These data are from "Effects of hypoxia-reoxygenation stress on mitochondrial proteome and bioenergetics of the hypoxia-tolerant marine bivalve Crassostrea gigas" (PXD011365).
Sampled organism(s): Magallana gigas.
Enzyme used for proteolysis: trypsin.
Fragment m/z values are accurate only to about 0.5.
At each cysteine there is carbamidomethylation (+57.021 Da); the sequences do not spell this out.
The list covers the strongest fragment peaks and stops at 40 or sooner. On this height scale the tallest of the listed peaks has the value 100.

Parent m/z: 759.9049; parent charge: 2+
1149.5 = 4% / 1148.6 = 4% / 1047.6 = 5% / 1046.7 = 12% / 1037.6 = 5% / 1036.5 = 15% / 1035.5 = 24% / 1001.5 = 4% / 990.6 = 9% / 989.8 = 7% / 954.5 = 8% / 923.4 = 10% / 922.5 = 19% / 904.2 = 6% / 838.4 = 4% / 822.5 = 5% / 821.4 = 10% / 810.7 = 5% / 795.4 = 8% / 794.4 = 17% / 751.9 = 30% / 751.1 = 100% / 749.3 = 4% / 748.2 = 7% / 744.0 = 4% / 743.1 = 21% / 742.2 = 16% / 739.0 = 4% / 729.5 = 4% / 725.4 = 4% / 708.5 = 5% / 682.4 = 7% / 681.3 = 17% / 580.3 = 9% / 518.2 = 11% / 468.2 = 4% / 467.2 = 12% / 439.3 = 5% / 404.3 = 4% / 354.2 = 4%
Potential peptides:
1. QNGAILQLYNTQR | 99%
Modified residues: none
Chemical formula: C65H107N21O21
Calculated monoisotopic mass: 1517.7950 Da
Explained intensity: 66%
Neutral mass: 1517.795 Da
Fragment annotation:
* 751.1 = p-H2O²⁺
* 1035.5 = y8
* 922.5 = y7
* 681.3 = y5
* 794.4 = y6
* 1036.5 = y8 M+1
* 467.2 = b5-NH3
* 518.2 = y4
* 923.4 = y7 M+1
* 821.4 = b8-NH3
* 580.3 = b6-NH3
* 795.4 = y6 M+1
* 682.4 = y5 M+1
* 822.5 = b8-NH3 M+1
* 708.5 = b7-NH3
* 1001.5 = b9
* 354.2 = b4-NH3
* 838.4 = b8
* 404.3 = y3
* 725.4 = b7
* 1148.6 = y9
* 468.2 = b5-NH3 M+1